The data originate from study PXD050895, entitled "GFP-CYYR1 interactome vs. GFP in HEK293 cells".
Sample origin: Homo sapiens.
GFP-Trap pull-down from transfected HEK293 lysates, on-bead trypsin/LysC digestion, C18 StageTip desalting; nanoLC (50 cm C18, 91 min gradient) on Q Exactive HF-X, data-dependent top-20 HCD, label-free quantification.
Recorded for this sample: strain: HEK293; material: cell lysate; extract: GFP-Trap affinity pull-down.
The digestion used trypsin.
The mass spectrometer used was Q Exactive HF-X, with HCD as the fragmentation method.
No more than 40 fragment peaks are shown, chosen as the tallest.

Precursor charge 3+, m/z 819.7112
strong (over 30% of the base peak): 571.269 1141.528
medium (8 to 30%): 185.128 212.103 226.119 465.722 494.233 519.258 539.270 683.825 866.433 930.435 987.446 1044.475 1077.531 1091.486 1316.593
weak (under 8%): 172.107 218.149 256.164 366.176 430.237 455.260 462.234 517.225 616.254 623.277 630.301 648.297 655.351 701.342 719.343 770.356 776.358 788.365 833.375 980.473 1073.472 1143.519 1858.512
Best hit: ALASGTEASSTDPGAPGGPGGAEGPM[+15.9949]AK 0.99
Modified residues: oxidation on M26 | Error: -0.3 ppm | Intensity explained: 91% | Bonds covered: 17 of 27 | Residues the ladder does not order: A1-L2, S4-E7, S10-D12, P13-A15, P25-M26, A27-K28
Ions assigned: 185.128 = b2; 212.103 = int. PGG; 218.149 = y2; 226.119 = int. PGA; 256.164 = b3; 366.176 = int. PGGPG; 455.260 = y5-CH4SO; 462.234 = y4; 465.722 = y10(2+); 494.233 = y11(2+); 519.258 = y5; 539.270 = y13-CH4SO(2+); 571.269 = y13(2+); 630.301 = b7; 648.297 = y6; 683.825 = y16(2+); 701.342 = b8; 719.343 = y7; 770.356 = b9-H2O; 776.358 = y8; 788.365 = b9; 833.375 = y9; 866.433 = y10-CH4SO; 930.435 = y10; 980.473 = y12-CH4SO; 987.446 = y11; 1044.475 = y12; 1073.472 = b12-H2O; 1077.531 = y13-CH4SO; 1091.486 = b12; 1141.528 = y13; 1316.593 = b15